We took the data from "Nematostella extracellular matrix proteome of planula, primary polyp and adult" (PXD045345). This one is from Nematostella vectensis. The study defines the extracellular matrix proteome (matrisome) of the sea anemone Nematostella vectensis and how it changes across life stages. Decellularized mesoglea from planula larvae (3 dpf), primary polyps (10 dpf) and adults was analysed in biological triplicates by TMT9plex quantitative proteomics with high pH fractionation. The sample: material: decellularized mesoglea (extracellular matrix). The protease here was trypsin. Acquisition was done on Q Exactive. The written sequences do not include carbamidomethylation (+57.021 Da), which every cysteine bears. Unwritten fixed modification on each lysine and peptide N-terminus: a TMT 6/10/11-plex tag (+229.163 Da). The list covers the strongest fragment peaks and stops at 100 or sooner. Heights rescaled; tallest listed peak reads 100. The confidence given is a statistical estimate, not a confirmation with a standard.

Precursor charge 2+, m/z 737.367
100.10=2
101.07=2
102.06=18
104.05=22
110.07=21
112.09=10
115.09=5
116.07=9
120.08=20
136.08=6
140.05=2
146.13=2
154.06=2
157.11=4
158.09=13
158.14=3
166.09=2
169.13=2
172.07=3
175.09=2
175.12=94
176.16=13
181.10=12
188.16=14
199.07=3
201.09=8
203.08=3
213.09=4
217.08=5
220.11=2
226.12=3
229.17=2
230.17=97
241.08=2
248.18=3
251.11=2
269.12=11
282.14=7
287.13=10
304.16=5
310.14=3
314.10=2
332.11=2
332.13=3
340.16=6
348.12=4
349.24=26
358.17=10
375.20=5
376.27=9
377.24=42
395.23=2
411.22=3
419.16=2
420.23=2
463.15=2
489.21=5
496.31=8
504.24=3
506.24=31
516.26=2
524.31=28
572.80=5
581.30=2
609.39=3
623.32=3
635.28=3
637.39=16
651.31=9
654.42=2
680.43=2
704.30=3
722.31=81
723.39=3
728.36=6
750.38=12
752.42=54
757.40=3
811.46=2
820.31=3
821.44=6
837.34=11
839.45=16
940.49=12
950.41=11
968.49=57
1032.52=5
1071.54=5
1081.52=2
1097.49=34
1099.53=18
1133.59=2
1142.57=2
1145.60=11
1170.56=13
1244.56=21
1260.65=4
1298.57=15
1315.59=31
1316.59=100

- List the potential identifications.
  FFLDSEMAER
Confidence: 0.99
Competing matches: none found

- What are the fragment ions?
  y1 (175.12), y2 (304.16), y3 (375.20), y4 (506.24), y5 (635.28), y6 (722.31), y7 (837.34), y9 (1097.49), b1 (377.24), b2 (524.31), b3 (637.39), b4 (752.42), b5 (839.45), b6 (968.49), b7 (1099.53), b8 (1170.56), y1-H2O (157.11), y1-NH3 (158.09), y2-NH3 (287.13), y3-NH3 (358.17), y4-NH3 (489.21), y6-H2O (704.30), y7-NH3 (820.31), b5-H2O (821.44), b7-H2O (1081.52), a1 (349.24), a2 (496.31), a3 (609.39), a5 (811.46), a6 (940.49), a7 (1071.54), a8 (1142.57), p-H2O^2 (728.36), internal MA-CO (175.09), internal SE-H2O (199.07), internal AE (201.09), internal MA (203.08), internal SE (217.08), internal DSE-H2O (314.10), internal DSE (332.11), internal EMA (332.13), internal SEM (348.12), internal SEMA (419.16), internal DSEM (463.15), E immonium (102.06), M immonium (104.05), R-NH3 immonium (112.09), F immonium (120.08), tag ion (230.17)

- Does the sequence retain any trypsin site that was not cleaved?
  No missed cleavages.

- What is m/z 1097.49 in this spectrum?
  What appears at m/z 1097.49 is y9, namely the last 9 residues (FLDSEMAER), charge 1+.

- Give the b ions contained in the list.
  b1, b2, b3, b4, b5, b6, b7 and b8.